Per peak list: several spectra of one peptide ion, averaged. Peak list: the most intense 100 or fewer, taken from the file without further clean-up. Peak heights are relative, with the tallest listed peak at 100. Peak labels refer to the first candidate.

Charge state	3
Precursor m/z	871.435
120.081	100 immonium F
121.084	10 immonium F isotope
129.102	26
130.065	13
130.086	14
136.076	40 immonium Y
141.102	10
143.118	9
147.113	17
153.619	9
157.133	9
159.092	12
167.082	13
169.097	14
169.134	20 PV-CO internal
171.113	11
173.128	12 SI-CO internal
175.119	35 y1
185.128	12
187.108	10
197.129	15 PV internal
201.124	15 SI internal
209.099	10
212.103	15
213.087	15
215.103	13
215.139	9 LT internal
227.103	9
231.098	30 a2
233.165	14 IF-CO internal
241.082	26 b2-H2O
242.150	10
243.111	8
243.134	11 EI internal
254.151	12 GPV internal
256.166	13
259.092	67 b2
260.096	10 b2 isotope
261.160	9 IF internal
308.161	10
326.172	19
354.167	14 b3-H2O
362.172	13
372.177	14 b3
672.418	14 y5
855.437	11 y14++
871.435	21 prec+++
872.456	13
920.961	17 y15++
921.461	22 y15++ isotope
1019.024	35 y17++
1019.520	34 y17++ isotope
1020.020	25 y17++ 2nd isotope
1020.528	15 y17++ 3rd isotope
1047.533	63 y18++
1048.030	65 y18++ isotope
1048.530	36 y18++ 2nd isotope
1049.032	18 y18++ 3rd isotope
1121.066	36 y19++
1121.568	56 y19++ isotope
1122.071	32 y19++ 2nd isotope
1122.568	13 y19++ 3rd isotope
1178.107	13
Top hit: EEIFGPVMSILTYESEDEVIRR
Confidence in the match: 0.90
Runners-up: none found
Mods: none
Elemental formula: C115H182N28O39S
Matched intensity: 74%
Bond coverage: 8 of 21
Source protein: Betaine aldehyde dehydrogenase (betB, P17445)
Position in protein: 386-407

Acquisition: The sample was sourced from Escherichia coli. Fragmentation was done with HCD.